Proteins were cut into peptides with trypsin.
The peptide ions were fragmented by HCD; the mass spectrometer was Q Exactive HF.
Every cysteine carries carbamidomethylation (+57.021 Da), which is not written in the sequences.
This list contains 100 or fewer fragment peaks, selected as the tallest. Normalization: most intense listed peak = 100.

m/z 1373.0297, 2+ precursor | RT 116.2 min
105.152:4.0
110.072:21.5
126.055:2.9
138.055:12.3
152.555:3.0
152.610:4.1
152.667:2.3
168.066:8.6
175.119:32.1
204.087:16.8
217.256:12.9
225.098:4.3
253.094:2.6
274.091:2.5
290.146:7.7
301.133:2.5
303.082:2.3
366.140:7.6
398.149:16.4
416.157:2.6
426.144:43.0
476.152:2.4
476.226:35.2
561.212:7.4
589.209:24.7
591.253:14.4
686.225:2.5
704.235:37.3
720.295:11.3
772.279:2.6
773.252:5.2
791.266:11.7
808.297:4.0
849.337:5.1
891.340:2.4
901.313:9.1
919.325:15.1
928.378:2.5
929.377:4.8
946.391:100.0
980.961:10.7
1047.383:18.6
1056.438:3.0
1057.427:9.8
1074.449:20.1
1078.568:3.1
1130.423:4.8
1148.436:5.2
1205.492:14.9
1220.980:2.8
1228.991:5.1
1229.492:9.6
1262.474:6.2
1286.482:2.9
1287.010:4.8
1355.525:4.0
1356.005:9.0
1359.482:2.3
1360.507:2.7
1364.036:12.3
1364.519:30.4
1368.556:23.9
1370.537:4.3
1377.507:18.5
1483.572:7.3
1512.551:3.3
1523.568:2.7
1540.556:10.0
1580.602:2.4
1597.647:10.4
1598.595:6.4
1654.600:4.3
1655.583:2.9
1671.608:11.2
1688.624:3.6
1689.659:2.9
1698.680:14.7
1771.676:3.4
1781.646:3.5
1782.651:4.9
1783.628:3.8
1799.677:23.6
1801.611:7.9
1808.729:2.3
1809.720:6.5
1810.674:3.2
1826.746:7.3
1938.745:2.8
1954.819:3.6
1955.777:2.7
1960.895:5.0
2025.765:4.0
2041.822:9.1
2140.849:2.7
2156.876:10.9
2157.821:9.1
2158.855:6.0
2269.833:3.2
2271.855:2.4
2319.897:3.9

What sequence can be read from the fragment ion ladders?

Given a precursor m/z of 1373.0297 and a charge of 2+, the neutral mass equals 2744.045 Da.

y ions in order from the C-terminus, measured from water plus a proton (19.018):
y1 175.119: +156.101 = R
y2 290.146: +115.027 = D
y3 476.226: +186.080 = W
y4 591.253: +115.027 = D
y5 720.295: +129.042 = E
y6 849.337: +129.042 = E
y7 946.391: +97.054 = P
y8 1074.449: +128.058 = Q
y9 1205.492: +131.043 = M
y10 1368.556: +163.064 = Y
y11 1483.572: +115.016 = D
y13 1698.680: +215.108 = a gap that fits K + S, or N + T, or Q + S (order open)
y14 1826.746: +128.066 = Q
y16 2041.822: +215.076 = a gap that fits N + T, or Q + S (order open)
y18 2319.897: +278.075 = a gap that fits D + Y, or M + M(+15.99) (order open)
The whole peptide (MH+) lies 425.16 above the last y ion, matching a gap (residues unknown)

b series (read from the N-terminus; start 1.007, a proton):
b? 426.144: +425.137 = a gap (residues unknown)
b? 589.209: +163.065 = Y
b? 704.235: +115.026 = D
b? 791.266: +87.031 = S
b? 919.325: +128.059 = Q
b? 1047.383: +128.058 = Q
b? 1148.436: +101.053 = T
b? 1262.474: +114.038 = N
b? 1377.507: +115.033 = D
b? 1540.556: +163.049 = Y
b? 1671.608: +131.052 = M
b? 1799.677: +128.069 = Q
b? 2025.765: +226.088 = a gap that fits E + P (order open)
b? 2269.833: +244.068 = a gap that fits D + E (order open)
End of the b ladder to MH+ - H2O: 457.21 = a gap (residues unknown)

Combined: <gap 425.137>YDSQQTNDYMQPEEDWDR. These steps give only the mass of each gap.

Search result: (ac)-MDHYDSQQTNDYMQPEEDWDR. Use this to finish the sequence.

425.137 Da is (ac)-MDH, whose residues add up to 425.137.
The peptide's calculated mass is 2744.039 Da.

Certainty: 0.99
Matched peaks: 110.072 -> H immonium; 175.119 -> y1; 225.098 -> internal DH-CO; 253.094 -> internal DH; 290.146 -> y2; 301.133 -> internal HY; 398.149 -> a3; 416.157 -> internal DHY; 426.144 -> b3; 476.226 -> y3; 561.212 -> a4; 589.209 -> b4; 591.253 -> y4; 686.225 -> b5-H2O; 704.235 -> b5; 720.295 -> y5; 772.279 -> internal PEEDWD; 773.252 -> b6-H2O; 791.266 -> b6; 849.337 -> y6; 891.340 -> b14-H2O²⁺; 901.313 -> b7-H2O; 919.325 -> b7; 928.378 -> y7-H2O; 946.391 -> y7; 1047.383 -> b8; 1056.438 -> y8-H2O; 1057.427 -> y8-NH3; 1074.449 -> y8; 1130.423 -> b9-H2O; 1148.436 -> b9; 1205.492 -> y9; 1228.991 -> y19²⁺; 1229.492 -> y19²⁺ 13C; 1262.474 -> b10; 1359.482 -> b11-H2O; 1364.036 -> precursor-H2O²⁺; 1364.519 -> precursor-NH3²⁺; 1368.556 -> y10; 1377.507 -> b11; 1483.572 -> y11; 1540.556 -> b12; 1580.602 -> y12-NH3; 1671.608 -> b13; 1698.680 -> y13; 1771.676 -> a14; 1781.646 -> b14-H2O; 1782.651 -> b14-NH3; 1799.677 -> b14; 1808.729 -> y14-H2O; 1809.720 -> y14-NH3; 1826.746 -> y14; 2025.765 -> b16; 2041.822 -> y16; 2269.833 -> b18; 2319.897 -> y18